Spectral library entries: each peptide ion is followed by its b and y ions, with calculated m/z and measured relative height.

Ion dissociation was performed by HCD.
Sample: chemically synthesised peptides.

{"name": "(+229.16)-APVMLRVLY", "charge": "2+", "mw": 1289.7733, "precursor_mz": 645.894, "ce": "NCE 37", "mzs": [182.081, 295.165, 301.207, 398.260, 449.281, 497.328, 498.815, 550.335, 555.357, 628.369, 663.419, 741.453, 794.459, 893.528, 990.581], "intensities": [1.9, 3.8, 45.3, 1.9, 28.3, 15.1, 7.6, 3.8, 13.2, 37.7, 3.8, 9.4, 9.4, 5.7, 100.0], "assignment": ["y(1)", "y(2)", "b(1)", "b(2)", "b(6)++", "b(3)", "b(7)++", "y(4)", "b(8)++", "b(4)", "y(5)", "b(5)", "y(6)", "y(7)", "y(8)"]}

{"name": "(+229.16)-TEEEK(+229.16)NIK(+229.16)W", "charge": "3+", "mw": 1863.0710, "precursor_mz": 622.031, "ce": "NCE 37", "mzs": [331.218, 460.260, 538.305, 562.355, 573.874, 589.303, 595.327, 638.395, 651.869, 675.439, 702.916, 718.346, 767.438, 789.482, 1075.604, 1189.646, 1302.731], "intensities": [36.0, 47.0, 27.0, 100.0, 56.0, 45.0, 87.0, 63.0, 54.0, 40.0, 41.0, 56.0, 58.0, 48.0, 7.0, 17.0, 9.0], "assignment": ["b(1)", "b(2)", "b(5)++", "y(2)", "y(5)++", "b(3)", "b(6)++", "y(6)++", "b(7)++", "y(3)", "y(7)++", "b(4)", "y(8)++", "y(4)", "b(5)", "b(6)", "b(7)"]}

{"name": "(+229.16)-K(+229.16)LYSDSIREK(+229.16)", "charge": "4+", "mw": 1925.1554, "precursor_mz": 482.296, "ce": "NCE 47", "mzs": [253.163, 294.218, 331.213, 350.760, 376.276, 387.755, 431.271, 432.291, 475.807, 488.785, 505.318, 532.301, 533.321, 576.837, 587.428, 613.833, 633.379, 670.375, 861.536, 1063.594, 1065.635, 1226.658], "intensities": [5.0, 21.0, 4.0, 18.0, 58.0, 4.0, 44.0, 22.0, 13.0, 3.0, 44.0, 5.0, 100.0, 20.0, 5.0, 8.0, 4.0, 8.0, 4.0, 3.0, 2.0, 3.0], "assignment": ["y(2)++", "b(1)++", "y(3)++", "b(2)++", "y(1)", "y(4)++", "y(5)++", "b(3)++", "b(4)++", "y(6)++", "y(2)", "y(7)++", "b(5)++", "b(6)++", "b(1)", "y(8)++", "b(7)++", "y(9)++", "y(5)", "y(7)", "b(5)", "y(8)"]}

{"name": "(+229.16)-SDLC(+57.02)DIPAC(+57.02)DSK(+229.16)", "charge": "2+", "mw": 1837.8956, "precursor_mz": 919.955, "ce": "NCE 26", "mzs": [317.202, 376.276, 432.229, 463.308, 545.313, 578.335, 704.344, 705.344, 738.365, 809.402, 820.371, 906.455, 933.455, 1019.539, 1030.508, 1101.545, 1134.566, 1261.575, 1294.597, 1376.602, 1407.681, 1463.634, 1522.708], "intensities": [7.0, 10.0, 30.0, 62.0, 12.0, 5.0, 2.0, 6.0, 6.0, 5.0, 100.0, 98.0, 69.0, 57.0, 3.0, 4.0, 5.0, 2.0, 8.0, 34.0, 16.0, 2.0, 4.0], "assignment": ["b(1)", "y(1)", "b(2)", "y(2)", "b(3)", "y(3)", "y(10)++", "b(4)", "y(4)", "y(5)", "b(5)", "y(6)", "b(6)", "y(7)", "b(7)", "b(8)", "y(8)", "b(9)", "y(9)", "b(10)", "y(10)", "b(11)", "y(11)"]}

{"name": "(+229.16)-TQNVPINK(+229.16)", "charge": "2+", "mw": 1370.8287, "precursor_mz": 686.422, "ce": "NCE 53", "mzs": [331.218, 376.276, 459.276, 490.319, 573.319, 603.403, 672.388, 700.456, 769.441, 799.524], "intensities": [85.0, 35.0, 97.0, 36.0, 100.0, 9.0, 12.0, 20.0, 2.0, 2.0], "assignment": ["b(1)", "y(1)", "b(2)", "y(2)", "b(3)", "y(3)", "b(4)", "y(4)", "b(5)", "y(5)"]}

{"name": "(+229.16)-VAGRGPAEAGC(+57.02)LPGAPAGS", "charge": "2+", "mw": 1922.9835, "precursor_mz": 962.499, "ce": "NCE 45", "mzs": [106.050, 163.071, 234.108, 329.239, 331.161, 400.276, 402.198, 457.297, 519.798, 548.309, 556.273, 613.398, 628.324, 670.420, 684.866, 733.393, 761.904, 838.510, 967.552, 1038.589, 1095.611, 1255.641, 1368.726, 1465.778, 1522.800, 1595.760], "intensities": [7.0, 9.0, 17.0, 63.0, 100.0, 39.0, 9.0, 20.0, 13.0, 28.0, 9.0, 31.0, 80.0, 6.0, 16.0, 7.0, 14.0, 6.0, 31.0, 8.0, 26.0, 16.0, 6.0, 2.0, 5.0, 1.0], "assignment": ["y(1)", "y(2)", "y(3)", "b(1)", "y(4)", "b(2)", "y(5)", "b(3)", "b(9)++", "b(10)++", "y(7)", "b(4)", "b(11)++", "b(5)", "b(12)++", "b(13)++", "b(14)++", "b(7)", "b(8)", "b(9)", "b(10)", "b(11)", "b(12)", "b(13)", "b(14)", "y(18)"]}

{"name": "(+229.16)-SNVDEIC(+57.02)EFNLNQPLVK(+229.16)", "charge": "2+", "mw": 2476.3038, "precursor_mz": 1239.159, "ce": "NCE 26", "mzs": [317.202, 376.276, 431.245, 475.344, 530.314, 588.428, 645.341, 685.481, 774.383, 813.540, 887.467, 927.582, 1040.667, 1047.498, 1154.709, 1176.540, 1301.778, 1323.609, 1437.652, 1550.736, 1590.851, 1664.779, 1792.837, 1832.978], "intensities": [6.0, 94.0, 7.0, 21.0, 16.0, 3.0, 60.0, 100.0, 23.0, 16.0, 30.0, 18.0, 9.0, 7.0, 11.0, 14.0, 9.0, 9.0, 7.0, 5.0, 5.0, 4.0, 8.0, 2.0], "assignment": ["b(1)", "y(1)", "b(2)", "y(2)", "b(3)", "y(3)", "b(4)", "y(4)", "b(5)", "y(5)", "b(6)", "y(6)", "y(7)", "b(7)", "y(8)", "b(8)", "y(9)", "b(9)", "b(10)", "b(11)", "y(11)", "b(12)", "b(13)", "y(13)"]}

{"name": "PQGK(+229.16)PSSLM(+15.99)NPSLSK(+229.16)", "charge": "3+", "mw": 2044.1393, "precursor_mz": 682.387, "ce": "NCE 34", "mzs": [226.119, 283.140, 320.703, 376.276, 380.742, 412.745, 437.763, 456.261, 463.308, 512.803, 576.392, 586.321, 611.339, 640.398, 643.342, 663.424, 703.382, 735.385, 760.477, 874.520, 911.515, 1021.555, 1024.599, 1221.671], "intensities": [12.0, 3.0, 9.0, 30.0, 25.0, 4.0, 4.0, 4.0, 47.0, 10.0, 28.0, 25.0, 18.0, 37.0, 28.0, 30.0, 8.0, 4.0, 100.0, 17.0, 6.0, 3.0, 5.0, 2.0], "assignment": ["b(2)", "b(3)", "b(4)++", "y(1)", "y(5)++", "b(6)++", "y(6)++", "b(7)++", "y(2)", "b(8)++", "y(3)", "b(9)++", "y(9)++", "b(4)", "b(10)++", "y(4)", "y(11)++", "b(12)++", "y(5)", "y(6)", "b(7)", "y(7)", "b(8)", "y(9)"]}

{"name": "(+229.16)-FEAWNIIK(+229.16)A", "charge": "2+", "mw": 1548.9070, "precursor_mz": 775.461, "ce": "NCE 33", "mzs": [377.239, 447.313, 506.281, 560.397, 577.318, 673.481, 730.937, 763.398, 787.524, 877.441, 973.603, 990.525, 1044.640, 1103.609, 1173.683], "intensities": [38.0, 62.0, 56.0, 44.0, 46.0, 16.0, 100.0, 25.0, 33.0, 28.0, 20.0, 25.0, 20.0, 18.0, 14.0], "assignment": ["b(1)", "y(2)", "b(2)", "y(3)", "b(3)", "y(4)", "b(8)++", "b(4)", "y(5)", "b(5)", "y(6)", "b(6)", "y(7)", "b(7)", "y(8)"]}

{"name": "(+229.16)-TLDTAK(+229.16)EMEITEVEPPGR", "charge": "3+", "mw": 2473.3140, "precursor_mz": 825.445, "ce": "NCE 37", "mzs": [175.119, 331.218, 426.246, 544.839, 559.329, 609.361, 654.357, 660.377, 674.881, 731.414, 739.402, 795.944, 846.468, 884.447, 910.989, 958.503, 960.524, 997.531, 1025.045, 1150.608, 1257.614], "intensities": [17.0, 13.0, 100.0, 8.0, 27.0, 15.0, 8.0, 6.0, 10.0, 7.0, 26.0, 15.0, 12.0, 10.0, 24.0, 11.0, 13.0, 7.0, 16.0, 7.0, 6.0], "assignment": ["y(1)", "b(1)", "y(4)", "b(6)++", "b(3)", "b(7)++", "y(6)", "b(4)", "b(8)++", "b(5)", "b(9)++", "b(10)++", "b(11)++", "y(8)", "b(12)++", "y(15)++", "b(13)++", "y(9)", "b(14)++", "b(17)++", "y(11)"]}

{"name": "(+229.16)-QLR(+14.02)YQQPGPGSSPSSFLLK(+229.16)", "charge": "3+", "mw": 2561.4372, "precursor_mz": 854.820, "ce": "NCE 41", "mzs": [120.081, 321.218, 358.229, 376.276, 466.779, 471.313, 489.360, 530.809, 579.335, 602.444, 607.846, 641.430, 674.887, 684.883, 728.399, 749.512, 771.915, 804.493, 836.544, 907.473, 923.576, 932.552, 1020.629, 1060.610, 1107.661, 1194.693, 1214.684, 1251.715], "intensities": [13.0, 10.0, 30.0, 100.0, 20.0, 22.0, 88.0, 32.0, 7.0, 45.0, 33.0, 8.0, 3.0, 14.0, 15.0, 22.0, 11.0, 5.0, 21.0, 8.0, 16.0, 24.0, 33.0, 32.0, 8.0, 8.0, 13.0, 4.0], "assignment": ["imm(F)", "b(3)++", "b(1)", "y(1)", "b(5)++", "b(2)", "y(2)", "b(6)++", "b(7)++", "y(3)", "b(8)++", "b(3)", "y(11)++", "b(10)++", "b(11)++", "y(4)", "b(12)++", "b(4)", "y(5)", "b(15)++", "y(6)", "b(5)", "y(7)", "b(6)", "y(8)", "y(9)", "b(8)", "y(10)"]}

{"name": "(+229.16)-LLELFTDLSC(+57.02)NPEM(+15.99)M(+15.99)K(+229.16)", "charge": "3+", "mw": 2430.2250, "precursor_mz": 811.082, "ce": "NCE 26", "mzs": [335.677, 343.254, 376.276, 400.198, 448.725, 456.338, 505.746, 523.311, 585.381, 585.761, 629.277, 670.347, 685.819, 698.465, 799.389, 845.533, 896.442, 1010.485, 1061.608, 1170.516, 1174.692, 1257.547, 1261.724, 1421.755, 1535.798], "intensities": [4.0, 2.0, 13.0, 1.0, 100.0, 3.0, 23.0, 15.0, 8.0, 12.0, 8.0, 14.0, 2.0, 24.0, 12.0, 19.0, 58.0, 15.0, 44.0, 9.0, 19.0, 8.0, 17.0, 5.0, 19.0], "assignment": ["y(3)++", "b(1)", "y(1)", "y(4)++", "y(5)++", "b(2)", "y(6)++", "y(2)", "b(3)", "y(7)++", "y(8)++", "y(3)", "y(9)++", "b(4)", "y(4)", "b(5)", "y(5)", "y(6)", "b(7)", "y(7)", "b(8)", "y(8)", "b(9)", "b(10)", "b(11)"]}